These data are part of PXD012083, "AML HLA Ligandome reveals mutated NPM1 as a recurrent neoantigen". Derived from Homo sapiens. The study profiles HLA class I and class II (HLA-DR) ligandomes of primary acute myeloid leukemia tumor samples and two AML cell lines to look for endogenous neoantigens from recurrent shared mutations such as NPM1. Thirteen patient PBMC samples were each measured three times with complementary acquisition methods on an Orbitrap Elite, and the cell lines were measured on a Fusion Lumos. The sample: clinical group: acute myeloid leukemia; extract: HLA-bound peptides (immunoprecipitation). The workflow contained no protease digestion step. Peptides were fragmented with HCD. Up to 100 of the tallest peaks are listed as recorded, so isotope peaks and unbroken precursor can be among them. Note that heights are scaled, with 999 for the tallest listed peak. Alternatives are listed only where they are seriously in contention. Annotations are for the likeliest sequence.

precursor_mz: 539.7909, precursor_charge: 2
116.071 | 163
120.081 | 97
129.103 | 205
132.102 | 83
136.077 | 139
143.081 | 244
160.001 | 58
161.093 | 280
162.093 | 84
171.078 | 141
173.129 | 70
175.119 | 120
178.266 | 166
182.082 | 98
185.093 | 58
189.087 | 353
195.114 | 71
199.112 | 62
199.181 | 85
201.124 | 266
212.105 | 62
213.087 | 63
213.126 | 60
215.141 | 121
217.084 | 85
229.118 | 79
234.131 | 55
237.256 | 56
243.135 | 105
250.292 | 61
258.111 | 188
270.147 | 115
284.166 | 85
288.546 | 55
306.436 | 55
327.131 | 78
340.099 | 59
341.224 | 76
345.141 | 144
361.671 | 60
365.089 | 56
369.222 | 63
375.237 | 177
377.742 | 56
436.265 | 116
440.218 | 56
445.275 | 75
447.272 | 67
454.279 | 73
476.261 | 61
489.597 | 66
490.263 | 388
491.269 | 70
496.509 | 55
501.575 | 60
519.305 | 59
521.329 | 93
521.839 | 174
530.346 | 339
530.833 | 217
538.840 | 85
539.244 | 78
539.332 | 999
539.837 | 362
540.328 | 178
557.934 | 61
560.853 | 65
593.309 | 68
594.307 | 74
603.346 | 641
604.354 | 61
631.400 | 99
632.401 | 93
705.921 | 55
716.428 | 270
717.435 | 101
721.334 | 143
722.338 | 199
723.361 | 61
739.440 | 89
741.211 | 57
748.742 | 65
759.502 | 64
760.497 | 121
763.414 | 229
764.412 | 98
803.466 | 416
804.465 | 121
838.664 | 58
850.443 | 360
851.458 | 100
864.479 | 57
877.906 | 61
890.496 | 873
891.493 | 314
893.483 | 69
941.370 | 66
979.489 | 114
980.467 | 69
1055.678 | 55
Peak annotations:
m/z 890.496: y8
m/z 603.346: y5
m/z 803.466: y7
m/z 490.263: y4
m/z 189.087: b2
m/z 891.493: y8 isotope
m/z 161.093: a2
m/z 716.428: y6
m/z 258.111: b3-H2O
m/z 375.237: y3
m/z 345.141: b4-H2O
m/z 171.078: b2-H2O
m/z 804.465: y7 isotope
m/z 175.119: y1
m/z 717.435: y6 isotope
m/z 491.269: y4 isotope
m/z 604.354: y5 isotope
Top hit: STSSLIDTVR
Confidence: high
Also possible: none found
Modifications: none
Chemical formula: C44H79N13O18
Backbone bonds with an ion: 7 of 9
Taxon: Homo sapiens